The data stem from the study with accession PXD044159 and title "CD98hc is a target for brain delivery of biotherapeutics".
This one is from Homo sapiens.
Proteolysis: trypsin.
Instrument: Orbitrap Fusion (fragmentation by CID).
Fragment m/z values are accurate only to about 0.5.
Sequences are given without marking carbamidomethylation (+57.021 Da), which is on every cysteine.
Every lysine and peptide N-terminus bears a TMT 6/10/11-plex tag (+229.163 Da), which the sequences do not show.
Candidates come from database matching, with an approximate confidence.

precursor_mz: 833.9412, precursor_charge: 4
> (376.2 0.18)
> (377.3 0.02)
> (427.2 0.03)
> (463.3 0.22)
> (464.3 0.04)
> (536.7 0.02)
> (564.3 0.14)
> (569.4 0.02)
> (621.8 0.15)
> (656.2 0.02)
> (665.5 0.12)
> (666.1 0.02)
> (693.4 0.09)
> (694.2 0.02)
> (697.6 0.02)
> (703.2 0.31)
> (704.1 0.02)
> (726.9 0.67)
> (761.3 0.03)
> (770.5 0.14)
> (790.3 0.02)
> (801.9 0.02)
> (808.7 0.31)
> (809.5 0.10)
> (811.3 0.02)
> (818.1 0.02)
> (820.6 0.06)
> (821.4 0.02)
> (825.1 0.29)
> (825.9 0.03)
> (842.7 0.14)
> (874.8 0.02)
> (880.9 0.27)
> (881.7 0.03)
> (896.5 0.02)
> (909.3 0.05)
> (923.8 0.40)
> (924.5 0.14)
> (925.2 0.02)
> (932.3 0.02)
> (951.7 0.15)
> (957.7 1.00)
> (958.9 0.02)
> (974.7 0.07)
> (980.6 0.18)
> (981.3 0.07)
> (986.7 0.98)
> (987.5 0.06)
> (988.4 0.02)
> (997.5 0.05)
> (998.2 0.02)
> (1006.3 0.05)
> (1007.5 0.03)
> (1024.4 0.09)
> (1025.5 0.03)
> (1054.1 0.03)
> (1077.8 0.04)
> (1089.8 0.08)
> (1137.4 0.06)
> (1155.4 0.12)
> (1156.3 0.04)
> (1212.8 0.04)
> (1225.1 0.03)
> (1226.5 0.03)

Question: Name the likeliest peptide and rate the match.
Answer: KDQLEAHIQAAQAMLAMDTDETSK, almost certain, 99%

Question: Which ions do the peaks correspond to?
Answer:
- 957.7: b22^3
- 986.7: b23^3
- 726.9: b16^3
- 923.8: b21^3
- 808.7: b18^3
- 703.2: b15^3
- 880.9: b20^3
- 463.3: y2
- 376.2: y1
- 621.8: b13^3
- 842.7: b19^3
- 564.3: y3
- 770.5: b17^3
- 665.5: b14^3
- 1155.4: b17^2 or y8
- 693.4: y4
- 1024.4: y7
- 1089.8: b16^2
- 1137.4: y8-H2O
- 909.3: y6
- 997.5: b14^2
- 464.3: y2 isotope
- 1212.8: b18^2
- 1025.5: y7 isotope
- 1226.5: y9
- 1054.1: b15^2
- 790.3: y5-H2O
- 377.3: y1 isotope

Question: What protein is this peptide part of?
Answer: Laminin subunit alpha-5 (LAMA5, O15230), residues 2604 to 2627.

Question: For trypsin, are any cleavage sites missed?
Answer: The count is 1, after K1.